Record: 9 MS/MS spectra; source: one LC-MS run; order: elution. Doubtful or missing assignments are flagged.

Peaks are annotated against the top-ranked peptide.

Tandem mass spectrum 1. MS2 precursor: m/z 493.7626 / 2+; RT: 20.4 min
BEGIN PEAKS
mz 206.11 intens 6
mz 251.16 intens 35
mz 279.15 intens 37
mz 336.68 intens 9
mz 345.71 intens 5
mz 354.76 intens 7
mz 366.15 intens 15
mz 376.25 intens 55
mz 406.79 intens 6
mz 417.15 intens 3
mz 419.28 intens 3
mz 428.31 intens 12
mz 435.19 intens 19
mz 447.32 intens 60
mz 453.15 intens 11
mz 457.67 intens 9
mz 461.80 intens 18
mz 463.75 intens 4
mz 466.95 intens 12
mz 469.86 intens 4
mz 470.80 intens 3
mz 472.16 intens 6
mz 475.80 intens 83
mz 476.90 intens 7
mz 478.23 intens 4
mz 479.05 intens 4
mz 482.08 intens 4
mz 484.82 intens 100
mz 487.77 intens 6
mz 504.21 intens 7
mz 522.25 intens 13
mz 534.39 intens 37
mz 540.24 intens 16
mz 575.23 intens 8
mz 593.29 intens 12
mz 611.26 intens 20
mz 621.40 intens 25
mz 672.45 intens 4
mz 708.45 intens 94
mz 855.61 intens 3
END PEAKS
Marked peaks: 376.25 -> y1 +K(+229.16), 447.32 -> y2 +A, 534.39 -> y3 +S, 621.40 -> y4 +S, 708.45 -> y5 +S, 354.76 -> y5^2, 855.61 -> y6 +F, 428.31 -> y6^2, 279.15 -> b2 +MF, 366.15 -> b3 +S, 453.15 -> b4 +S, 540.24 -> b5 +S, 611.26 -> b6 +A, 345.71 -> y5-18^2, 419.28 -> y6-18^2, 435.19 -> b4-18, 522.25 -> b5-18, 593.29 -> b6-18, 251.16 -> a2, 484.82 -> precursor-18^2
Interpretation: MFSSSAK(+229.16)
Estimated probability: 99%
PTMs: a TMT 6/10/11-plex tag on K7
Cleavages seen: 6 of 6
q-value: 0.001

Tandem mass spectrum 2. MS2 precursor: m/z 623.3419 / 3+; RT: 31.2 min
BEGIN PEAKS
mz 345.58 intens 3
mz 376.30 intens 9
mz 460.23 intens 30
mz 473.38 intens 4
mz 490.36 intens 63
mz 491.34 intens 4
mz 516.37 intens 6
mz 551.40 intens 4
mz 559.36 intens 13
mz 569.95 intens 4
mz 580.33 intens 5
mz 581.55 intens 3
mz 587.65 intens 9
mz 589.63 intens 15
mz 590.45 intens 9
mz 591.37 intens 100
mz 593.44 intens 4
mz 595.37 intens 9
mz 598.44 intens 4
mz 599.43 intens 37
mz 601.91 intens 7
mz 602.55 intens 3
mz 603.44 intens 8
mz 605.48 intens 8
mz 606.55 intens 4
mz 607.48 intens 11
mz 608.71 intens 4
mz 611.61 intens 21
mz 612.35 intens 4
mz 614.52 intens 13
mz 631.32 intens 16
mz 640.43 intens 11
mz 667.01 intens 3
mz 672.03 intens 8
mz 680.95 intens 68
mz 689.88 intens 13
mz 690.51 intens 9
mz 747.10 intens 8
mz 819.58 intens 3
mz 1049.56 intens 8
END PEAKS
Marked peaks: 376.30 -> y1 +K(+229.16), 490.36 -> y2 +N, 690.51 -> y4 +TV, 819.58 -> y5 +E, 1049.56 -> b10, 640.43 -> b12^2 +ET, 689.88 -> b13^2 +V, 747.10 -> b14^2 +N, 473.38 -> y2-17, 516.37 -> b10-18^2, 631.32 -> b12-18^2, 680.95 -> b13-18^2, 491.34 -> y2 iso1
Interpretation: NDVLAHQATVETVNK(+229.16)
Estimated probability: 55%
Other candidates: anything else (prob. 45%)

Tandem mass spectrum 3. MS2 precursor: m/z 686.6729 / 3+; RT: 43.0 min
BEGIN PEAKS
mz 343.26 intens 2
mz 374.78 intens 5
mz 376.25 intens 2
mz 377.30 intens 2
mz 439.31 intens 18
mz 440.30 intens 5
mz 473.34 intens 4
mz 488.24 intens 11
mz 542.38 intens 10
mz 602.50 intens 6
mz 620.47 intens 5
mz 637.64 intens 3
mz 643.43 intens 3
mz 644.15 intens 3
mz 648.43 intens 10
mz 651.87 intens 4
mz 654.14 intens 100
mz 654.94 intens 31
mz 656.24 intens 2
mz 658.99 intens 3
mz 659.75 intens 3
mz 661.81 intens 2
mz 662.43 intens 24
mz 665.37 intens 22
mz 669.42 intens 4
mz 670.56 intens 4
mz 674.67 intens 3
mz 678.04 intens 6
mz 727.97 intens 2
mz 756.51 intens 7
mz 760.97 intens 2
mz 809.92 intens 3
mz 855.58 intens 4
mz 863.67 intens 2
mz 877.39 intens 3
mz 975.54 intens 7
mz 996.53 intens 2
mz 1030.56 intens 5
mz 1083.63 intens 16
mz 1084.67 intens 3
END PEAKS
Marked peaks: 343.26 -> y3 +APR, 669.42 -> y6 +TQP, 756.51 -> y7 +S, 855.58 -> y8 +V, 1083.63 -> y10 +PM, 542.38 -> y10^2, 975.54 -> b6, 602.50 -> b8^2 +PM, 651.87 -> b9^2 +V, 620.47 -> b4-98, 374.78 -> b5-98^2, 439.31 -> b6-98^2, 760.97 -> b12-98^2, 488.24 -> b6^2 or b7-98^2, 654.14 -> precursor-98^3, 1084.67 -> y10 iso1
Interpretation: (+229.16)-ALS(+79.97)HQEPMVSTQPAPR
Estimated probability: 90%
PTMs: a TMT 6/10/11-plex tag on the N-terminus and phosphorylation on S3
Cleavages seen: 5 of 15
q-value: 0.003

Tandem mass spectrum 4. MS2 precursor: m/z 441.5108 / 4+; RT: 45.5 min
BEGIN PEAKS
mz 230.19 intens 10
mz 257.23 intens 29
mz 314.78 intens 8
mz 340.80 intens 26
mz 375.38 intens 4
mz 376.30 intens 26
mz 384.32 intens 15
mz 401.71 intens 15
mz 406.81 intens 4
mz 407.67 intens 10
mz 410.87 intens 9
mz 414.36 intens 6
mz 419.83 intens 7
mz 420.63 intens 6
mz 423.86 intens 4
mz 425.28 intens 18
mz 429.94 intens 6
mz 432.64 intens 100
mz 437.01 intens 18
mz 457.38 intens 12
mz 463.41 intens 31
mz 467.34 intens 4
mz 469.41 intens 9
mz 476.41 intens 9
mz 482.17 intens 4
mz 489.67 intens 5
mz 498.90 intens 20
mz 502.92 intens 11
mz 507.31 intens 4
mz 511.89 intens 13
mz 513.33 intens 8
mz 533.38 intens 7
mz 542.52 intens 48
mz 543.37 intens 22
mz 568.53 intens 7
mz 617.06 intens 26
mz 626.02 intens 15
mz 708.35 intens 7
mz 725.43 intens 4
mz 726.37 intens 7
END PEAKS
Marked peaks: 376.30 -> y1 +K(+229.16), 513.33 -> y2 +H, 257.23 -> y2^2, 314.78 -> y3^2 +N(+0.98), 406.81 -> y5^2 +AI, 463.41 -> y6^2 +L, 498.90 -> y7^2 +A, 542.52 -> y8^2 +S, 407.67 -> y9^3 +H, 414.36 -> b2 +(+229.16)-AL, 340.80 -> b4^2 +EH, 384.32 -> b5^2 +S, 419.83 -> b6^2 +A, 476.41 -> b7^2 +L, 511.89 -> b8^2 +A, 568.53 -> b9^2 +I, 626.02 -> b10^2 +N(+0.98), 410.87 -> b6-18^2, 502.92 -> b8-18^2, 617.06 -> b10-18^2
Interpretation: (+229.16)-ALEHSALAIN(+0.98)HK(+229.16)
Estimated probability: 98%
PTMs: a TMT 6/10/11-plex tag on the N-terminus, deamidation on N10 and a TMT 6/10/11-plex tag on K12
Cleavages seen: 10 of 11
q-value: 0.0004

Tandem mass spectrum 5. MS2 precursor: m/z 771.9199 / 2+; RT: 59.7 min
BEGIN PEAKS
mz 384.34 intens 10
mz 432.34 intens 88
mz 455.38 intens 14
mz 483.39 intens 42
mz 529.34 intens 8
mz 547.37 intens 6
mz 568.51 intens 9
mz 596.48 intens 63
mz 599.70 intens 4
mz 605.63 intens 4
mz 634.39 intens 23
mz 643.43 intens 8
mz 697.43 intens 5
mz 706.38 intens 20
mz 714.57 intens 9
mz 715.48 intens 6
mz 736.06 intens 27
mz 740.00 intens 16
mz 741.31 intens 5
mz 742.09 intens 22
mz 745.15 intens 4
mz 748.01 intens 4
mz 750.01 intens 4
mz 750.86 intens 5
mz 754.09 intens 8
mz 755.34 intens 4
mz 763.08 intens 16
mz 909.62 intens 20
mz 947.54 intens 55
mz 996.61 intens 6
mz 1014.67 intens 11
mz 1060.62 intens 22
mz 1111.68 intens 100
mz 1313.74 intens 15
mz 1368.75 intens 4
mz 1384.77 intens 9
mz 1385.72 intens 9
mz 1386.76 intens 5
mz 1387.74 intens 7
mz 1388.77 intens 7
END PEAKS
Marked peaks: 432.34 -> y4, 547.37 -> y5 +N(+0.98), 634.39 -> y6 +S, 947.54 -> y9 +PSE, 1060.62 -> y10 +I, 384.34 -> b2 +(+229.16)-PG, 483.39 -> b3 +V, 596.48 -> b4 +I, 909.62 -> b7 +PSE, 996.61 -> b8 +S, 1111.68 -> b9 +N(+0.98), 1368.75 -> b12 +GLS, 529.34 -> y5-18, 455.38 -> a3, 568.51 -> a4, 763.08 -> precursor-18^2
Interpretation: (+229.16)-PGVIPSESN(+0.98)GLSR
Estimated probability: 99%
PTMs: a TMT 6/10/11-plex tag on the N-terminus and deamidation on N9
Cleavages seen: 7 of 12
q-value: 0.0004

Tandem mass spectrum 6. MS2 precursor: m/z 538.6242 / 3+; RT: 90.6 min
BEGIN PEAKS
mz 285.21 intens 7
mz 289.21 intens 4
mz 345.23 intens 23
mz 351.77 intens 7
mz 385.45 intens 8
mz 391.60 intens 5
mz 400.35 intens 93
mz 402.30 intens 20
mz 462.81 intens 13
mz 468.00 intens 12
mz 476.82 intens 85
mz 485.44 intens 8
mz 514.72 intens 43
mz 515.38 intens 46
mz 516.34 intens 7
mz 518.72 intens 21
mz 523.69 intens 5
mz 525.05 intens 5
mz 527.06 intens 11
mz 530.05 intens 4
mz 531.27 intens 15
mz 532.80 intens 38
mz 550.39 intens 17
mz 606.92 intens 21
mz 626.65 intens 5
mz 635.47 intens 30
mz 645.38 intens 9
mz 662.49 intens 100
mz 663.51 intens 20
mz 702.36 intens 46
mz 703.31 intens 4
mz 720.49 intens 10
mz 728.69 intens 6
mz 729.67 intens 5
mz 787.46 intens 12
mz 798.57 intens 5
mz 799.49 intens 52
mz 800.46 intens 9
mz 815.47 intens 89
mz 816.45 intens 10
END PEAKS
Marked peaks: 289.21 -> y2 +NR, 515.38 -> y4 +LL, 662.49 -> y5 +F, 799.49 -> y6 +H, 400.35 -> y6^2, 485.44 -> y8^2 +GI, 635.47 -> y11^2 +GEN, 345.23 -> b1 +(+229.16)-N(+0.98), 531.27 -> b3 +GE, 645.38 -> b4 +N, 702.36 -> b5 +G, 815.47 -> b6 +I, 476.82 -> b7^2 +H, 550.39 -> b8^2 +F, 720.49 -> b11^2 +LLN, 468.00 -> b7-18^2, 402.30 -> y3 or b2, 606.92 -> y10^2 or b9^2, 532.80 -> precursor-18^3, 516.34 -> y4 iso1, 703.31 -> b5 iso1, 800.46 -> y6 iso1, 816.45 -> b6 iso1
Interpretation: (+229.16)-N(+0.98)GENGIHFLLNR
Estimated probability: 98%
PTMs: a TMT 6/10/11-plex tag on the N-terminus and deamidation on N1
Cleavages seen: 9 of 11
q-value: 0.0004

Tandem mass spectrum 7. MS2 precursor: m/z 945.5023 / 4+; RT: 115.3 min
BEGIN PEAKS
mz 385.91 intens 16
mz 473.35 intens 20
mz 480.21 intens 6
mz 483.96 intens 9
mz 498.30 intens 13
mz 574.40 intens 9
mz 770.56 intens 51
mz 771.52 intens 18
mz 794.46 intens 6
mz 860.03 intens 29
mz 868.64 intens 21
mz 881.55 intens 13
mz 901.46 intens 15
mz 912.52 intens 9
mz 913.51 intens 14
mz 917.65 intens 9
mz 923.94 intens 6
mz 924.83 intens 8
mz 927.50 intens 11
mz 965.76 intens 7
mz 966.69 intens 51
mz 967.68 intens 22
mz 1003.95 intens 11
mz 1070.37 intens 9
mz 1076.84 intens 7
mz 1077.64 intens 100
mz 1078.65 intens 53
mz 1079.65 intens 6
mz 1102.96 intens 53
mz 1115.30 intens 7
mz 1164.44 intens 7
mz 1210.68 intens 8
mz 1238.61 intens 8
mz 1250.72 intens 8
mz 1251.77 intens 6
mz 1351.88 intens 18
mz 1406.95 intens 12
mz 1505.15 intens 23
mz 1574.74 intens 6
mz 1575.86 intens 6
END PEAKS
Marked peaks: 473.35 -> y2 +PK(+229.16), 574.40 -> y3 +T, 770.56 -> y5 +PV, 385.91 -> y5^2, 966.69 -> y7 +PV, 483.96 -> y7^2, 1102.96 -> y20^2, 794.46 -> b5, 881.55 -> b6 +S, 1077.64 -> b8 +PV, 1574.74 -> b13, 1164.44 -> b21^2, 1406.95 -> b26^2, 1505.15 -> b28^2 +PV, 1076.84 -> y8-18, 498.30 -> b3-18, 1070.37 -> b19-18^2, 771.52 -> y5 iso1, 967.68 -> y7 iso1, 1078.65 -> b8 iso1, 1575.86 -> b13 iso1
Interpretation: (+229.16)-ATNYDSPVPGQSQPNGQSVAVTGAQQPVPVTPK(+229.16) selected as M+1
Estimated probability: 45%
Other candidates: (+229.16)-ATNYDSPVPGQSQPN(+0.98)GQSVAVTGAQQPVPVTPK(+229.16) (prob. 40%); anything else (prob. 15%)
Deamidation and a 13C precursor both add about 1 Da.

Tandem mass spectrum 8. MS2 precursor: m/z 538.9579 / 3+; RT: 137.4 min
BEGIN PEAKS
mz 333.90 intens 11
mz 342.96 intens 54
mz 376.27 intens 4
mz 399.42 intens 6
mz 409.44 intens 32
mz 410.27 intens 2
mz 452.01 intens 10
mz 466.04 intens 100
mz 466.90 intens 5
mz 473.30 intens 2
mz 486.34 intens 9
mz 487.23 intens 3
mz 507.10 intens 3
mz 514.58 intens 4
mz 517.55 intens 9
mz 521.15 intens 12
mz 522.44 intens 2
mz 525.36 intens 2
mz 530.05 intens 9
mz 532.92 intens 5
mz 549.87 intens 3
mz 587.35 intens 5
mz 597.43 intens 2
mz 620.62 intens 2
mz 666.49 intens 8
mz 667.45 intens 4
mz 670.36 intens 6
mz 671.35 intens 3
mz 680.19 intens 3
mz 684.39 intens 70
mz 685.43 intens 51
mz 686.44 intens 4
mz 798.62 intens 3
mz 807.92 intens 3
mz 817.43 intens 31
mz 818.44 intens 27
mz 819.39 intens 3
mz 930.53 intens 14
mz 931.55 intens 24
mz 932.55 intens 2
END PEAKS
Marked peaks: 486.34 -> y4, 587.35 -> y5 +T, 684.39 -> y6 +P, 342.96 -> y6^2, 399.42 -> y7^2 +I, 670.36 -> b4, 817.43 -> b5 +F, 930.53 -> b6 +I, 466.04 -> b6^2, 333.90 -> y6-18^2, 487.23 -> y4 iso1
Interpretation: (+229.16)-DPPMFIPTPVDR selected as M+1
Estimated probability: 90%
PTMs: a TMT 6/10/11-plex tag on the N-terminus
Cleavages seen: 5 of 11
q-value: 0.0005

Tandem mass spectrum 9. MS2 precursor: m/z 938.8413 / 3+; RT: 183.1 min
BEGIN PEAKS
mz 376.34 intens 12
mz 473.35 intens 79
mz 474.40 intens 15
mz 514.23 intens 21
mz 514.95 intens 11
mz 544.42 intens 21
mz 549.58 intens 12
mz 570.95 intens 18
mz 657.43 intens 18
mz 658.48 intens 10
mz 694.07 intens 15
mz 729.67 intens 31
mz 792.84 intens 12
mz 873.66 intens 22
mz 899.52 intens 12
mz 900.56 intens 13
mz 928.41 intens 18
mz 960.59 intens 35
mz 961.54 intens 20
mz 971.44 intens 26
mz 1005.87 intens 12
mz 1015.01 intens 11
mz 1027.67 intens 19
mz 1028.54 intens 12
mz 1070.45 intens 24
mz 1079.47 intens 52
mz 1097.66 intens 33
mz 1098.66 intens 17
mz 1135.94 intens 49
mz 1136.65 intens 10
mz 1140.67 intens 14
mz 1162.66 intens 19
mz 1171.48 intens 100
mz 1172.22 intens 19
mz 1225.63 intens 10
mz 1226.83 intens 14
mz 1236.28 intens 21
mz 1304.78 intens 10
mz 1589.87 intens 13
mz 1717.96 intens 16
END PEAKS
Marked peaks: 376.34 -> y1 +K(+229.16), 473.35 -> y2 +P, 544.42 -> y3 +A, 657.43 -> y4 +L, 873.66 -> y6 +SE, 960.59 -> y7 +S, 1097.66 -> y8 +H, 549.58 -> y8^2, 1225.63 -> y9 +Q, 928.41 -> b6, 1027.67 -> b7 +V, 1140.67 -> b8 +L, 570.95 -> b8^2, 971.44 -> b15^2, 1015.01 -> b16^2 +S, 1079.47 -> b17^2 +E, 1135.94 -> b18^2 +L, 1171.48 -> b19^2 +A, 1226.83 -> y20-18^2, 694.07 -> b10-18^2, 729.67 -> b11-18^2, 900.56 -> a6, 474.40 -> y2 iso1, 961.54 -> y7 iso1, 1028.54 -> b7 iso1, 1098.66 -> y8 iso1
Interpretation: (+229.16)-NPNNMQVLYTALQHSSELAPK(+229.16) selected as M+1
Estimated probability: 35%
Other candidates: (+229.16)-NPN(+0.98)NMQVLYTALQHSSELAPK(+229.16) (prob. 25%); (+229.16)-NPNN(+0.98)MQVLYTALQHSSELAPK(+229.16) (prob. 20%); (+229.16)-NPNNMQVLYTALQ(+0.98)HSSELAPK(+229.16) (prob. 10%); anything else (prob. 10%)
Deamidation and a 13C precursor both add about 1 Da.

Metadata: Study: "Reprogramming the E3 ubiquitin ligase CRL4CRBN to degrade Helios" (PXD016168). Organism of origin: Homo sapiens. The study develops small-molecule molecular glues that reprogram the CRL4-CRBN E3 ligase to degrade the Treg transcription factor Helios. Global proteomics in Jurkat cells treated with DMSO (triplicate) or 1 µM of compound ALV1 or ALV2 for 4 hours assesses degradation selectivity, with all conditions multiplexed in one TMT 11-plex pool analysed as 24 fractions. Recorded for this sample: run type: fraction series; strain: Jurkat; material: cells; health: T-cell acute lymphoblastic leukemia cell line; time: 4 hours; tmt channels: vehicle (DMSO) x3, ALV1 1 µM, ALV2 1 µM; fraction: 22. For digestion, trypsin was used. The instrument in this experiment was Orbitrap Fusion Lumos; ions were fragmented by CID. Low-resolution MS/MS; allow 0.5 m/z on fragment masses.